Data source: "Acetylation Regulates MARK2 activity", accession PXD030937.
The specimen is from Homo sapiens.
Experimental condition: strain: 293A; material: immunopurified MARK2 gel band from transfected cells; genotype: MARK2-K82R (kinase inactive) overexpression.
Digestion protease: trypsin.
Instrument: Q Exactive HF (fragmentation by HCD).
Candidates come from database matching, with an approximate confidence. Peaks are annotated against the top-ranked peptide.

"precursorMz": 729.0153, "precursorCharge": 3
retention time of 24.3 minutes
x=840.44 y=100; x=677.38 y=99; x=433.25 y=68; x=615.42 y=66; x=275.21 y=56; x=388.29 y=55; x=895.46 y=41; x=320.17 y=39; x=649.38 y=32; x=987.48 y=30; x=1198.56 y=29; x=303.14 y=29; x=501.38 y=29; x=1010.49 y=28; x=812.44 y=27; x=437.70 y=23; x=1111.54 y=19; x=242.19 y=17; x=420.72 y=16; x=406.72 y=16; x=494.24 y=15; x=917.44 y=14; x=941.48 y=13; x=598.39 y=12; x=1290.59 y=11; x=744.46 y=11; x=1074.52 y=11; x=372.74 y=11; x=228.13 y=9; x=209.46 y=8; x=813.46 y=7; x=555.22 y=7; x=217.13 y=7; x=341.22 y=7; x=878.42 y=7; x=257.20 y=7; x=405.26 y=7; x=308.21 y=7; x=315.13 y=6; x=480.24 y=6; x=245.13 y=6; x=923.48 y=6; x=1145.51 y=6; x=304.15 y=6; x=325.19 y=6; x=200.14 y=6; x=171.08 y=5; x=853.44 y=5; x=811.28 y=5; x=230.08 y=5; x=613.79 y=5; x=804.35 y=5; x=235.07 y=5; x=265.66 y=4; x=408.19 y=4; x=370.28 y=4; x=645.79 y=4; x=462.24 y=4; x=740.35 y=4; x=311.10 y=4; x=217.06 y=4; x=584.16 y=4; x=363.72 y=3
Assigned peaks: 840.44 is b6, 677.38 is b5, 433.25 is b3, 615.42 is y5, 275.21 is y2, 388.29 is y3, 895.46 is y7, 320.17 is b2, 649.38 is a5, 987.48 is b7, 1198.56 is y10, 303.14 is b2-NH3, 501.38 is y4, 1010.49 is y8, 812.44 is a6, 1111.54 is y9, 242.19 is int(LK), 420.72 is b6++, 494.24 is b7++, 598.39 is y5-NH3, 1290.59 is b10, 744.46 is y6, 1074.52 is b8, 372.74 is y6++, 228.13 is int(NL), 555.22 is int(PFYM[Oxidation]), 217.13 is b3++, 341.22 is int(NLL), 878.42 is y7-NH3, 257.20 is y2-H2O, 405.26 is a3, 308.21 is y5++, 245.13 is int(PF), 923.48 is b7-CH4SO, 200.14 is int(NL-CO), 235.07 is int(M[Oxidation]S), 265.66 is b4++, 408.19 is int(PFY), 370.28 is y3-H2O, 645.79 is b10++, 311.10 is int(YM[Oxidation]), 217.06 is int(M[Oxidation]S-H2O), 363.72 is y6-H2O++
Best hit: YRIPFYM[Oxidation]STDC[Trioxidation]ENLLKK, strong
Calculated monoisotopic mass: 2184.0231 Da; Precursor error: +0.4 ppm; Explained intensity: 86%; Measured neutral mass: 2184.024 Da; Order not fixed by the main ion series: Y1-R2